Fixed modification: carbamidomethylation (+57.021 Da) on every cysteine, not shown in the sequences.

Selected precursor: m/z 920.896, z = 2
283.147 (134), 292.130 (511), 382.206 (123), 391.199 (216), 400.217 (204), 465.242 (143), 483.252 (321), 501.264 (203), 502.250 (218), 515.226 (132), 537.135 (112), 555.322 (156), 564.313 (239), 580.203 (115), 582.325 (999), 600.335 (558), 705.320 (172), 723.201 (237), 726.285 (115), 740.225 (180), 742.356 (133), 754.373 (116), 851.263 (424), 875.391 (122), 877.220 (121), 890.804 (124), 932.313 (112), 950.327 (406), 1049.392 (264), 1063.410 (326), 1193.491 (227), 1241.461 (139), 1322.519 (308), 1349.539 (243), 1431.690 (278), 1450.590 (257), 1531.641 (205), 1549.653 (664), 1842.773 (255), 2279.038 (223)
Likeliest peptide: TVQATVCDCTGEQVLC (0.99)
Mods: only the fixed ones
Matched intensity: 57%
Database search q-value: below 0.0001
Measured neutral mass: 1839.777 Da
Order taken from the database: T1-A4, C7-D8, C9-T10, L15-C16
Assigned peaks:
283.147 134 ?
292.130 511 y2
382.206 123 b4-H2O
391.199 216 y3
400.217 204 b4
465.242 143 ?
483.252 321 b5-H2O
501.264 203 b5
502.250 218 ?
515.226 132 ?
537.135 112 ?
555.322 156 ?
564.313 239 ?
580.203 115 ?
582.325 999 b6-H2O
600.335 558 b6
705.320 172 y6
723.201 237 ?
726.285 115 ?
740.225 180 ?
742.356 133 b7-H2O
754.373 116 ?
851.263 424 ?
875.391 122 b8
877.220 121 ?
890.804 124 ?
932.313 112 ?
950.327 406 ?
1049.392 264 ?
1063.410 326 y9-H2O
1193.491 227 b11
1241.461 139 y10
1322.519 308 b12
1349.539 243 ?
1431.690 278 ?
1450.590 257 b13
1531.641 205 b14-H2O
1549.653 664 b14
1842.773 255 ?
2279.038 223 ?

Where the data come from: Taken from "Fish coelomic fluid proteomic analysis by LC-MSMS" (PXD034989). Cleavage enzyme: trypsin. Instrument of acquisition: timsTOF Pro.